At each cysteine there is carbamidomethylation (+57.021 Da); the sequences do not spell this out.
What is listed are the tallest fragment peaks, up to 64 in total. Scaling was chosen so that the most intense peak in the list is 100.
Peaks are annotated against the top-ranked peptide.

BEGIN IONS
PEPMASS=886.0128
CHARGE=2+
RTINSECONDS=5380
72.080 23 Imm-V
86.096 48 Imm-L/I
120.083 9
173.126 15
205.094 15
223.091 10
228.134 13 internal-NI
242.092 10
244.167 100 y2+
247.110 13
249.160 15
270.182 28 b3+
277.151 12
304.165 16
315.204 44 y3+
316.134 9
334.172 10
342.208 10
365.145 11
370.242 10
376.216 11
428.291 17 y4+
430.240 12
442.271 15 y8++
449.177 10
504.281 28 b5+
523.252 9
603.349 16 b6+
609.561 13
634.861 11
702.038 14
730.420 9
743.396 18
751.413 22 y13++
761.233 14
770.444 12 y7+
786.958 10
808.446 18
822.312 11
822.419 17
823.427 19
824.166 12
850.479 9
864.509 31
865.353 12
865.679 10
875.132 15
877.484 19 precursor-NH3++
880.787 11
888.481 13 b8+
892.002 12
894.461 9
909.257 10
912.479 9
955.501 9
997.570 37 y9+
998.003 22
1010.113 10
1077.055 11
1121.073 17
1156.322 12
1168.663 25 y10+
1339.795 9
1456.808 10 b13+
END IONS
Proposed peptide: GVLYAVK(+43.01)NINEVLAPK
Estimated confidence: 0.90
Precursor error: +4.0 ppm; Share of listed intensity explained: 44%; Bonds covered: 9 of 15; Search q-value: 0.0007; Source protein: phosphopyruvate hydratase (L484_004312, W9SEQ1); Position in protein: 124-139; Precursor neutral mass: 1770.011 Da; Order not shown by the fragments: G1-L3, Y4-A5, N10-V12, P15-K16

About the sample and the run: The specimen is from Morus alba. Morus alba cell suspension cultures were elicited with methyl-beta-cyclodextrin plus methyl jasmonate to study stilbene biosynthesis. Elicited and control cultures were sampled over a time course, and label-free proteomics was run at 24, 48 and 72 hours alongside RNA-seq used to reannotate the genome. Conditions of this sample: material: suspension culture cells; extract: total protein, phenol extraction, tryptic digest. Protease used: trypsin. Instrument: 6550 iFunnel Q-TOF LC/MS, CID.